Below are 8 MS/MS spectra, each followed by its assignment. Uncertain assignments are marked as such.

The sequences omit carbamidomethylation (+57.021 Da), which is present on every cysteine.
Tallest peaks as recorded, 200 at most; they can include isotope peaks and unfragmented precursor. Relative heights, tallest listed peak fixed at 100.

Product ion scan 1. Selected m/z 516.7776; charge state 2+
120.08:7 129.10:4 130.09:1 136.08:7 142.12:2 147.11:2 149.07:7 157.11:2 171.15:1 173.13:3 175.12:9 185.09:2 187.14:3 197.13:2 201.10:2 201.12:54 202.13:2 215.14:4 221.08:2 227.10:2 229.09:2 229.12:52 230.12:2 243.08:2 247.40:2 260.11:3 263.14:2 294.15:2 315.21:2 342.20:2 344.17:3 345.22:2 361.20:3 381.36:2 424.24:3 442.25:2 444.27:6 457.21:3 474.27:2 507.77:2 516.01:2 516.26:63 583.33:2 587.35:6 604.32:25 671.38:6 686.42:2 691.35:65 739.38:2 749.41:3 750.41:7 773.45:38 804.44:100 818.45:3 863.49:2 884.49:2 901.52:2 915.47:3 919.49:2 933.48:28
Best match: VELSSGVWR, good, 95%
Explained intensity: 61%; Protein's organism: Trichoplusia ni; Residues the ladder does not order: S5-V7
Annotated peaks:
mz,ion
804.44,y(7)
691.35,y(6)
201.12,a(2)
229.12,b(2)
933.48,y(8)
604.32,y(5)
175.12,y(1)
915.47,y(8)-H2O
361.20,y(2)
344.17,y(2)-NH3
202.13,a(2) iso1
342.20,b(3)
157.11,y(1)-H2O
507.77,parent-H2O++
442.25,y(3)-H2O
294.15,y(5)-NH3++
230.12,b(2) iso1

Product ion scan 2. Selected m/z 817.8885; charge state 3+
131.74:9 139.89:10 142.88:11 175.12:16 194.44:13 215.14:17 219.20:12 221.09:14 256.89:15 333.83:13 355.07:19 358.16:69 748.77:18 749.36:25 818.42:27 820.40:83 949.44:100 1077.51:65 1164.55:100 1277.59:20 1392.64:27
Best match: no peptide assigned

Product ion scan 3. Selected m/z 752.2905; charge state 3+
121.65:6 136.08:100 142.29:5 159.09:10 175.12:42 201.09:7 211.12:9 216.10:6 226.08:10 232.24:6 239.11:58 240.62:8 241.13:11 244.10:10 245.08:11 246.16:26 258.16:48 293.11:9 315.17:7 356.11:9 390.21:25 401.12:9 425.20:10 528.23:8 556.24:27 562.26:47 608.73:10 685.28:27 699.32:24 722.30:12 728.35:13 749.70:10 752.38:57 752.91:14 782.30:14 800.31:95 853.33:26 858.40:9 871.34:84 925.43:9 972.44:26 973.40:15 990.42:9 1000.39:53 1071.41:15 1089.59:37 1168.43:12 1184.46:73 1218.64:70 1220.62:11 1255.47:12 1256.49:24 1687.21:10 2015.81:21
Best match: unassigned

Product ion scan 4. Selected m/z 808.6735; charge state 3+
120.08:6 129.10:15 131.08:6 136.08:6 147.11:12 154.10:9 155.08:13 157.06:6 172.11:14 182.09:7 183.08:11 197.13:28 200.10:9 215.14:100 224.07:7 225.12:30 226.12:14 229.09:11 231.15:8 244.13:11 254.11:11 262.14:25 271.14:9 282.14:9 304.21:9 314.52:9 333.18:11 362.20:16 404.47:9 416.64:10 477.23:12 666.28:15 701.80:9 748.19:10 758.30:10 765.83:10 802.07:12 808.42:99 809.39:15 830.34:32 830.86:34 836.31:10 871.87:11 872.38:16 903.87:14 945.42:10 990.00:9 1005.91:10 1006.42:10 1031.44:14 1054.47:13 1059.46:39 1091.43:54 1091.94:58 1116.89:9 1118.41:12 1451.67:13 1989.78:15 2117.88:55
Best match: no confident match

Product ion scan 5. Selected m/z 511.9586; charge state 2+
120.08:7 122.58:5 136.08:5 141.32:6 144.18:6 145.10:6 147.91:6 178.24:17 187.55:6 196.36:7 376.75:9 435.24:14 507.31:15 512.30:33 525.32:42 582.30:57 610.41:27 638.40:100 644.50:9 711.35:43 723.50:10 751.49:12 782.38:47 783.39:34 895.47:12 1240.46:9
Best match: unknown

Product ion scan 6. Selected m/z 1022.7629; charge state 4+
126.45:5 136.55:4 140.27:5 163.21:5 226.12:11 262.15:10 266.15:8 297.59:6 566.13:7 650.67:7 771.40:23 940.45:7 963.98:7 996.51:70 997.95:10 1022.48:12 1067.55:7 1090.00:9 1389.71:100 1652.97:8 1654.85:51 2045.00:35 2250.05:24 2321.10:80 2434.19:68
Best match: FTFAEASAALATHHDTHADLAAALPPAPPQAPQPPLSDSR, good, 90%
Explained intensity: 83%; Protein's organism: Trichoplusia ni; Residues the ladder does not order: F1-A18, L20-A21, P25-A27, P28-Q30, P32-Q33, P34-D38, S39-R40
Annotated peaks:
mz,ion
1389.71,y(13)
2321.10,b(23)
996.51,y(9)
2434.19,b(24)
1654.85,y(16)
2250.05,b(22)
771.40,y(7)
226.12,internal-PQ
262.15,y(2)
997.95,b(19)++
1090.00,b(21)++
266.15,internal-PPA
940.45,b(18)++
1067.55,y(10)

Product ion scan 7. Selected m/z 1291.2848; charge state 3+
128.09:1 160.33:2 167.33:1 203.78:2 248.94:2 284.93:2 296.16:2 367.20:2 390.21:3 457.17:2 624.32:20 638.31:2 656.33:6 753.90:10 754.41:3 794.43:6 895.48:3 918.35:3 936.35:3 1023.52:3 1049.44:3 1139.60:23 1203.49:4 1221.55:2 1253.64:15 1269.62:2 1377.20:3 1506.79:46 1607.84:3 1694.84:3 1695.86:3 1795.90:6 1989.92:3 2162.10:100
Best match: SGGSGETSDSAIATIGSTMPPTATSTPGVNPFTGLPHSQR, good, 90%
Explained intensity: 88%; Protein's organism: Trichoplusia ni; Residues the ladder does not order: S1-A11, A13-T14, G16-M19, P20-A23, P27-V29, P31-F32, G34-L35, P36-H37, S38-R40
Annotated peaks:
mz,ion
2162.10,y(21)
1506.79,y(14)
1139.60,y(10)
624.32,y(5)
1253.64,y(11)
753.90,y(14)++
794.43,y(7)
1795.90,y(17)
918.35,b(11)-H2O
936.35,b(11)
390.21,y(3)
754.41,y(14)++ iso1
1607.84,y(15)
1049.44,b(12)
1694.84,y(16)
895.48,y(8)
1269.62,y(25)++
457.17,b(6)-H2O
1221.55,b(14)
296.16,internal-PPT

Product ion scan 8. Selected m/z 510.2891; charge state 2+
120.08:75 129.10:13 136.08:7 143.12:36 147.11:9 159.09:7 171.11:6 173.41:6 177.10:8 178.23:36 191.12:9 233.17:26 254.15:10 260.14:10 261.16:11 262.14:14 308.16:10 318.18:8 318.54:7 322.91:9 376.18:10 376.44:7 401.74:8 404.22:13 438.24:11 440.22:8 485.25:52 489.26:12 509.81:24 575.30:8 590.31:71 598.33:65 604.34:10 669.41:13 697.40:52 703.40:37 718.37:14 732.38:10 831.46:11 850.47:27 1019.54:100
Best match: unassigned

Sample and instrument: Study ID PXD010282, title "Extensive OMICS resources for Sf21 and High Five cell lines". Organisms in this study: Spodoptera frugiperda and Trichoplusia ni. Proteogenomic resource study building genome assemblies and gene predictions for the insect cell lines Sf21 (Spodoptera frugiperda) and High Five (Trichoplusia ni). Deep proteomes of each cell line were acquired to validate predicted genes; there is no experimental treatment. Protease for the digest: trypsin. The peak lists were processed by MaxQuant, which moves fragments of known charge to their 1+ m/z.